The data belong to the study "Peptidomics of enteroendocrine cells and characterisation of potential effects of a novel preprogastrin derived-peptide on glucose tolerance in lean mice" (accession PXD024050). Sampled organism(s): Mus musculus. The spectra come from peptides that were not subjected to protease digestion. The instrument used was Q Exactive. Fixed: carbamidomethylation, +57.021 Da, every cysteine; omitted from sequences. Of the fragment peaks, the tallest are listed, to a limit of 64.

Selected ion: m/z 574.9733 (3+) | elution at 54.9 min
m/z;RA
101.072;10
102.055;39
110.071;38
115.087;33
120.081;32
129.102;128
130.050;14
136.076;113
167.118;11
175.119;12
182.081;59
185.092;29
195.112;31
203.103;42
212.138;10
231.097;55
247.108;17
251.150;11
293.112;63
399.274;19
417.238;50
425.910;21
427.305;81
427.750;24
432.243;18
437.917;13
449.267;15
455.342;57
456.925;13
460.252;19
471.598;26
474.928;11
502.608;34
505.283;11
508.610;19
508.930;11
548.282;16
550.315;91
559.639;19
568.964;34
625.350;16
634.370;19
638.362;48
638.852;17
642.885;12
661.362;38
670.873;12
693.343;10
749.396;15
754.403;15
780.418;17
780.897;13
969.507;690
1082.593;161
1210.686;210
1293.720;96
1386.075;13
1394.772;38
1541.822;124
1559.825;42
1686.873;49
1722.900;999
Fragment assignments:
102.06  immonium E
136.08  immonium Y
182.08  y1
185.09  TT-H2O internal
203.10  TT internal
231.10  TE internal
293.11  y2-H2O
427.75  b7^2+
568.96  p-H2O^3+
754.40  y6
969.51  b8
1082.59  b9
1210.69  b10
1293.72  b11-H2O
1394.77  b12-H2O
1541.82  b13
1722.90  p
Sequence: RRLLEGEDIKTTEY
Confidence: 0.90
Mods: none
Theoretical neutral mass: 1721.8948 Da
Bonds covered: 5 of 13
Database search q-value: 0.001
Precursor neutral mass: 1721.898 Da